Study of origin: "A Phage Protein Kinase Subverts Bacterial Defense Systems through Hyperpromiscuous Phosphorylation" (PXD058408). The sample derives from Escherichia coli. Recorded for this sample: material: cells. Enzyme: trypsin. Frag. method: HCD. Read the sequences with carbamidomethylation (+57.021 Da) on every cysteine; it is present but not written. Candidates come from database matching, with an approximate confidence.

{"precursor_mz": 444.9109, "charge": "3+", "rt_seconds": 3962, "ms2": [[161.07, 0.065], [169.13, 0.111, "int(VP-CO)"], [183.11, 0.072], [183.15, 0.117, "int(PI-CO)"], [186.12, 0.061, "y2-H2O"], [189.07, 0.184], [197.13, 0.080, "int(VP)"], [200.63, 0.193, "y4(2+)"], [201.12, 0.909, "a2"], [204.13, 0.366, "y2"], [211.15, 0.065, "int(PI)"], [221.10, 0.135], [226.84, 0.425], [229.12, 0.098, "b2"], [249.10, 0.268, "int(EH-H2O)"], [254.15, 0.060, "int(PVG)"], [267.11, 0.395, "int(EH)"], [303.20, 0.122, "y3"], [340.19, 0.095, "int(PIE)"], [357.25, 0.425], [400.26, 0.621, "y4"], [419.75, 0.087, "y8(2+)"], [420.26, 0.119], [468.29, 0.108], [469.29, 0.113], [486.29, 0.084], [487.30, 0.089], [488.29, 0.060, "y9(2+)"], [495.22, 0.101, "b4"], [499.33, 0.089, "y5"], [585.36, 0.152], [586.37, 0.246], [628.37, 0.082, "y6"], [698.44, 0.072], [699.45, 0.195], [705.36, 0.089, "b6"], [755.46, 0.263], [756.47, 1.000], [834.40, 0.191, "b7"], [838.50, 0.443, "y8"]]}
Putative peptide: DLEHPIEVPVGK - 99%
Formula: C60H97N15O19; Calculated monoisotopic mass: 1331.7085 Da; Matched intensity: 56%; Bond coverage: 8 of 11; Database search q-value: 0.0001; Source protein: ATP synthase subunit beta (atpD, P0ABB6); Residues: 71-82; Protein's organism: Escherichia coli; Precursor neutral mass: 1331.711 Da
Likely also present: MGLVEPLK [z=2] - 189.07 (b2), 357.25 (y3), 486.29 (y4), 585.36 (y5), 698.44 (y6), 755.46 (y7)